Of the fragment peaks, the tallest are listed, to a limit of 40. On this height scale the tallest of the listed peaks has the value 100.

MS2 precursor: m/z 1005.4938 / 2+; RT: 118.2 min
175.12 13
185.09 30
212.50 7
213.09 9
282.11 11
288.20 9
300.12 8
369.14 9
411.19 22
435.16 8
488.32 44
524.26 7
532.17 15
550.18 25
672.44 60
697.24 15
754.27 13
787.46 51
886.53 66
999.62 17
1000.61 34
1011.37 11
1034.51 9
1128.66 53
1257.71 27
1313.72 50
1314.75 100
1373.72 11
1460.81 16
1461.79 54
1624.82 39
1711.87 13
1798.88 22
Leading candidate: DPSSM(diox)FGQEIVDALSIIR (prob. 90%)
Calculated monoisotopic mass: 2008.9776 Da
Measured neutral mass: 2008.973 Da
Stretches of unproven order: D1-P2, S4-M5, A13-L14, S15-I16
Fragment ions: 175.12 y1, 185.09 a2, 213.09 b2, 282.11 b3-H2O, 288.20 y2, 300.12 b3, 369.14 b4-H2O, 435.16 internal PSSM(diox), 488.32 y4, 532.17 b5-H2O, 550.18 b5, 672.44 y6, 697.24 b6, 754.27 b7, 787.46 y7, 886.53 y8, 999.62 y9, 1011.37 b9, 1128.66 y10, 1313.72 y12, 1460.81 y13

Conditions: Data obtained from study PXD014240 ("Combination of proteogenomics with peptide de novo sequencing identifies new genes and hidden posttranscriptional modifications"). Source species: Sordaria macrospora. Sample conditions: strain: R19027 (wild type); genotype: wild type; genome: PRJNA391581; material: mycelium; time: 7 days; medium: BMM liquid medium; method: trypsin digestion, pH 8. Digestion was done with trypsin.